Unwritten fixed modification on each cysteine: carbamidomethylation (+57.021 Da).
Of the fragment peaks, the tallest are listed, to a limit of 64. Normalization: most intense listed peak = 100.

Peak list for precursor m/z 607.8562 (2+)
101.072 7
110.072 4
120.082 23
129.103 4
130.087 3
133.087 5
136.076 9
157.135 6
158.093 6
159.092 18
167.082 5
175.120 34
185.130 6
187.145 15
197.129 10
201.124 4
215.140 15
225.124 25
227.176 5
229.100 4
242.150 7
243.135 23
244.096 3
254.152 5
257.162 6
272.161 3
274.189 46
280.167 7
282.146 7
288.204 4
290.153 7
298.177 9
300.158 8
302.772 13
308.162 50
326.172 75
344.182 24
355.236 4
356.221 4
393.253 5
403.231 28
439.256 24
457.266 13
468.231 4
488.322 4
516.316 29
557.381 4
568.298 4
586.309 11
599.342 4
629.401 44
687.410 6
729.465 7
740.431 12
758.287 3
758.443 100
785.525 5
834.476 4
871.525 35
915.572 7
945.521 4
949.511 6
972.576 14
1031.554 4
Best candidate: [Formyl]-LTTLELLEVR, probability 90%
Chemical formula: C54H95N13O18; Monoisotopic mass: 1213.6918 Da; Matched intensity: 65%; Bonds covered: 8 of 9; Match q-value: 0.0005; Residues the ladder does not order: L1-T2
Assigned peaks:
| m/z | ion |
|---|---|
| 175.12 | y1 |
| 274.19 | y2 |
| 403.23 | y3 |
| 516.32 | y4 |
| 629.40 | y5 |
| 758.44 | y6 |
| 871.53 | y7 |
| 972.58 | y8 |
| 243.14 | b2 |
| 344.18 | b3 |
| 457.27 | b4 |
| 586.31 | b5 |
| 158.09 | y1-NH3 |
| 257.16 | y2-NH3 |
| 740.43 | y6-H2O |
| 225.12 | b2-H2O |
| 326.17 | b3-H2O |
| 439.26 | b4-H2O |
| 568.30 | b5-H2O |
| 215.14 | a2 |
| 599.34 | prec-NH3^2+ |
| 227.18 | int LL |
| 356.22 | int LEL |

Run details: The study covers Mus musculus and Rattus norvegicus. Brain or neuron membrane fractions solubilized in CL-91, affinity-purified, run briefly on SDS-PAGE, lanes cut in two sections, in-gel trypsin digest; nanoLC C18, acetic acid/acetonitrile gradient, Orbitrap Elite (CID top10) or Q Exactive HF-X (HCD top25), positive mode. The enzyme used for digestion was trypsin. The fragmentation method was HCD.